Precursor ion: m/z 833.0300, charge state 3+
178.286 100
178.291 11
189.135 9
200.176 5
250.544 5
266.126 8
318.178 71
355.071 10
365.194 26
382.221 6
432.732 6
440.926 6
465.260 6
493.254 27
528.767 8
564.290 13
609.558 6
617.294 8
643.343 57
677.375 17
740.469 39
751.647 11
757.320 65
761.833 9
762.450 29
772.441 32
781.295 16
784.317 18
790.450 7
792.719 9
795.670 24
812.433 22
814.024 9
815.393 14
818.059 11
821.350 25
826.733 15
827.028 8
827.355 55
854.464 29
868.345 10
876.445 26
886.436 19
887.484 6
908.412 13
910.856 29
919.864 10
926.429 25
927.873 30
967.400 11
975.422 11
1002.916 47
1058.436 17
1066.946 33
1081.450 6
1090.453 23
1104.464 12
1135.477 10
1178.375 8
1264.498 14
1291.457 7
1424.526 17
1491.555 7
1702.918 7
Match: LNHQAISATHC[Carbamidomethyl]C[Carbamidomethyl]EC[Carbamidomethyl]GDPIDE[Methyl]R
ID confidence: 45%
Could also be: LNHQAISATHC[Carbamidomethyl]C[Carbamidomethyl]EC[Carbamidomethyl]GDPIDER[Methyl] (45%)
Annotation under the best match: 266.126 -> internal-HQ, 318.178 -> y2, 365.194 -> b3, 465.260 -> a4, 493.254 -> b4, 528.767 -> b10-17(2+), 564.290 -> b5, 617.294 -> b11(2+), 643.343 -> y5, 677.375 -> b6, 757.320 -> y19(3+), 761.833 -> b13(2+), 781.295 -> y12(2+), 815.393 -> y7, 827.028 -> p-18(3+), 827.355 -> p-17(3+), 910.856 -> y15(2+), 927.873 -> b16(2+), 967.400 -> y16(2+), 975.422 -> y8, 1002.916 -> y17(2+), 1058.436 -> y18-17(2+), 1066.946 -> y18(2+), 1081.450 -> b19-18(2+), 1090.453 -> b19(2+), 1104.464 -> y9, 1135.477 -> y19(2+), 1264.498 -> y10, 1424.526 -> y11

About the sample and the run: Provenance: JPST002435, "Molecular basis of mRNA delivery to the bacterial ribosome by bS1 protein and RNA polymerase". The sample is from Escherichia coli. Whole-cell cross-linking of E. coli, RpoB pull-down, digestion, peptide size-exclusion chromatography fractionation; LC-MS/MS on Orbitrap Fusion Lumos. Sample conditions: fraction: peptide SEC fraction 9. Protein digestion was performed with trypsin. Spectra were acquired by HCD fragmentation; the instrument was Orbitrap Fusion Lumos.